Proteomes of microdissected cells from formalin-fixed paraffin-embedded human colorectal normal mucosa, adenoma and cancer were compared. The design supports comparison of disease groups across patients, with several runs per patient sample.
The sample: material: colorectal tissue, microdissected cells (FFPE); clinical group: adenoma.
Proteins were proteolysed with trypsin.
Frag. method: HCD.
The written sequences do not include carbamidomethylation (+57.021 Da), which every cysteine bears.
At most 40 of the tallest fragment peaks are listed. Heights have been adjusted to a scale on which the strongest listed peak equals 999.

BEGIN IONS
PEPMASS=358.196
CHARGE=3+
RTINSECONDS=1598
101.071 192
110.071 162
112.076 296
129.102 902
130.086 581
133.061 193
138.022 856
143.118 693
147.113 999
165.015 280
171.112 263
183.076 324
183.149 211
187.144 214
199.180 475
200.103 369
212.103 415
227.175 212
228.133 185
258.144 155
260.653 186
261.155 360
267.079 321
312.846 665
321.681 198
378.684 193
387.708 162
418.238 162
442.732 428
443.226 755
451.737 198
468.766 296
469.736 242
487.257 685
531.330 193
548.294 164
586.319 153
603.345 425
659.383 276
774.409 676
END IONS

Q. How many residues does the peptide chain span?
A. The peptide is 9 residues long.

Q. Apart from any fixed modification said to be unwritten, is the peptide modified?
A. No, none.

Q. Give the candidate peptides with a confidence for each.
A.
- VAQDQLRDK 99%

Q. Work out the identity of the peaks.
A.
147.113 y1
129.102 y1-H2O
443.226 y7-NH3++
143.118 a2
487.257 y8++
774.409 y6
130.086 y1-NH3
442.732 y7-H2O++
200.103 internal AQ
659.383 y5
171.112 b2
321.681 y5-NH3++
451.737 y7++
101.071 Imm-Q
387.708 y6++
418.238 y3

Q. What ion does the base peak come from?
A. The peak at m/z 147.113 is y1: the last residue (K), charge 1+.

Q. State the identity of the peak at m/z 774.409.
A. The peak at m/z 774.409 is assigned to y6, which represents the last 6 residues (DQLRDK), charge 1+.

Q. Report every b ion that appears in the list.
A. b2.

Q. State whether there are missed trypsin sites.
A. Yes, 1: after R7.